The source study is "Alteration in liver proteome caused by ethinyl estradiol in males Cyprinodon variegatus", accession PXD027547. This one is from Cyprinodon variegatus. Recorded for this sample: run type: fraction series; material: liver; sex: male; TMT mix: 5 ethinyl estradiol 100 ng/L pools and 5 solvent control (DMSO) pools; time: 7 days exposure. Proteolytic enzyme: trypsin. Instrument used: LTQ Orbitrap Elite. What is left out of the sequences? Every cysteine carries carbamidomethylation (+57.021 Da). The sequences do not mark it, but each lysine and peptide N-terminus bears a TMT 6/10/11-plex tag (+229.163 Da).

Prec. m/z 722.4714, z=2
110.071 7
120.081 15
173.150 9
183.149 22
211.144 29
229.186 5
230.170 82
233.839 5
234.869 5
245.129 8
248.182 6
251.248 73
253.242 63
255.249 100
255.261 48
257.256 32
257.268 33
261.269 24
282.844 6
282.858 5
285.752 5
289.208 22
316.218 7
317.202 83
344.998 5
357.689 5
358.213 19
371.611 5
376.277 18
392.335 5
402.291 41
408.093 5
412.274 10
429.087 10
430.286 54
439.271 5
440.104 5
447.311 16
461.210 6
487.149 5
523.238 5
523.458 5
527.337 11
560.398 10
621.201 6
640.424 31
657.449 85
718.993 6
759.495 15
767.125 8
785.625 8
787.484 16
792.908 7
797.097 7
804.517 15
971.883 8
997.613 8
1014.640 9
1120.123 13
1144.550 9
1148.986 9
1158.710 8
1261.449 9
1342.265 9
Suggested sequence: SLPLFPLAK (prob. 90%)
Modifications: only the fixed ones | Calculated monoisotopic mass: 1442.9267 Da | Mass error: +1.1 ppm | Matched intensity: 46% | Precursor neutral mass: 1442.928 Da
Peaks accounted for: 657.45 y4 | 317.20 b1 | 230.17 cleaved tag | 430.29 b2 | 402.29 a2 | 640.42 b4 | 289.21 a1 | 358.21 internal PLF | 376.28 y1 | 787.48 b5 | 447.31 y2 | 120.08 imm F | 804.52 y5 | 759.50 a5 | 527.34 b3 | 560.40 y3 | 412.27 b2-H2O | 1014.64 y7 | 997.61 b7